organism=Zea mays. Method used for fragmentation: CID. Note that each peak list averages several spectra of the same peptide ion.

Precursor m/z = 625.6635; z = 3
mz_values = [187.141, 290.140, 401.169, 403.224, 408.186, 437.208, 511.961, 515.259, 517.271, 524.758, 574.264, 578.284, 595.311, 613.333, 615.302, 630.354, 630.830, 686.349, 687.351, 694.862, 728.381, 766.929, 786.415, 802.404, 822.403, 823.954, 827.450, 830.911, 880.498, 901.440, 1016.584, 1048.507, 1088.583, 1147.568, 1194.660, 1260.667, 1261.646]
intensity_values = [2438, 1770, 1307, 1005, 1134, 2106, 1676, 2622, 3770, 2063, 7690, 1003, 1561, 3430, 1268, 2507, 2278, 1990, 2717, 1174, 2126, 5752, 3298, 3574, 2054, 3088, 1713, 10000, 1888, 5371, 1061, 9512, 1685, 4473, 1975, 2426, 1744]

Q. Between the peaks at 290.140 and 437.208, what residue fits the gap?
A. gap=147.068; residue=phenylalanine (F); residue mass=147.068

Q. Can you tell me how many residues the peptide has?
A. 17 amino acid residues.

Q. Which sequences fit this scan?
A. TLGGSAQLVFDVIHFDR [0.99]

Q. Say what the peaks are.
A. y15++ at 830.91; y8 at 1048.51; y4 at 574.26; y7 at 901.44; y9 at 1147.57; y14++ at 802.40; y6 at 786.42; y5 at 687.35; a2 at 187.14; y10 at 1260.67; y10++ at 630.83; b8 at 728.38; y3 at 437.21; y8++ at 524.76; y15-NH3++ at 822.40; y11-NH3++ at 686.35; y2 at 290.14; b9 at 827.45; b7 at 615.30; y11++ at 694.86

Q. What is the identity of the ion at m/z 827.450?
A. It is b9 at m/z 827.450: the first 9 residues (TLGGSAQLV), charge 1+.

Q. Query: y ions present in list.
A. y2, y3, y4, y5, y6, y7, y8, y9, y10, y11, y14 and y15.

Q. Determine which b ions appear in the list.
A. b7, b8 and b9.